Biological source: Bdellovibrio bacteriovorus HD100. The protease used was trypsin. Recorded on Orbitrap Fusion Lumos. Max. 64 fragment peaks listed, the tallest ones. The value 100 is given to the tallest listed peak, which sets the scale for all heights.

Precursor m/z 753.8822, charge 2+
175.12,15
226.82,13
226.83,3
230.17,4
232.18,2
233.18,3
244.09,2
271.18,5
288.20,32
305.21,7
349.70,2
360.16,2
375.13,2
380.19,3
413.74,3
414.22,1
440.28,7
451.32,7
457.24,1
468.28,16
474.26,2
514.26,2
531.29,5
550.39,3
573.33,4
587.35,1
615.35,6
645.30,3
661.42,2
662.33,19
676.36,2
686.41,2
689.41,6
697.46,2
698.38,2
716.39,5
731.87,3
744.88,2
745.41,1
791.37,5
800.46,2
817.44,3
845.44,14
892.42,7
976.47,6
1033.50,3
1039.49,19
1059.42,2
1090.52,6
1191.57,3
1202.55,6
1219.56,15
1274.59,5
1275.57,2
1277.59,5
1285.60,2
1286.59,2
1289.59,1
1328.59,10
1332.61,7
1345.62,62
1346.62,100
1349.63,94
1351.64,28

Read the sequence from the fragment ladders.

With m/z 753.8822 and charge 2+, the precursor has a neutral mass of 1505.750 Da.

y series, C-terminal residue first, counted from water plus a proton (19.018):
y1 175.12: +156.10 = R
y2 288.20: +113.08 = L/I
y 474.26: +186.06 = a gap consistent with W, or A + D, or E + G
y 531.29: +57.03 = G
y 662.33: +131.04 = M
y 791.37: +129.04 = E
y 892.42: +101.05 = T
y 1039.49: +147.07 = F
Last y ion to whole peptide (MH+): 467.27 = Y with the terminal +304.21

The b series is read from the N-terminus and starts from a proton (1.007):
b1 468.28: +467.27 = Y with the terminal +304.21
b2 615.35: +147.07 = F
b3 716.39: +101.04 = T
b4 845.44: +129.05 = E
b5 976.47: +131.03 = M
b6 1033.50: +57.03 = G
b7 1090.52: +57.02 = G
b8 1219.56: +129.04 = E
Remaining mass between the last b ion and MH+ - H2O: 269.19 = a gap consistent with L/I + R

Spectrum assigned to [+304.2071]-YFTEMGGEIR (calc. 1505.751 Da). Telling L from I takes more than these masses.

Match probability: 0.99
Fragment ions:
| m/z | ion |
|---|---|
| 175.12 | y(1) |
| 244.09 | internal GGE |
| 271.18 | y(2)-NH3 |
| 288.20 | y(2) |
| 305.21 | intact tag |
| 375.13 | internal EMGG |
| 440.28 | a(1) |
| 457.24 | y(4)-NH3 |
| 468.28 | b(1) |
| 474.26 | y(4) |
| 514.26 | y(5)-NH3 |
| 531.29 | y(5) |
| 587.35 | a(2) |
| 615.35 | b(2) |
| 645.30 | y(6)-NH3 |
| 662.33 | y(6) |
| 698.38 | b(3)-H2O |
| 716.39 | b(3) |
| 744.88 | prec-H2O^2 |
| 791.37 | y(7) |
| 817.44 | a(4) |
| 845.44 | b(4) |
| 892.42 | y(8) |
| 976.47 | b(5) |
| 1033.50 | b(6) |
| 1039.49 | y(9) |
| 1090.52 | b(7) |
| 1191.57 | a(8) |
| 1219.56 | b(8) |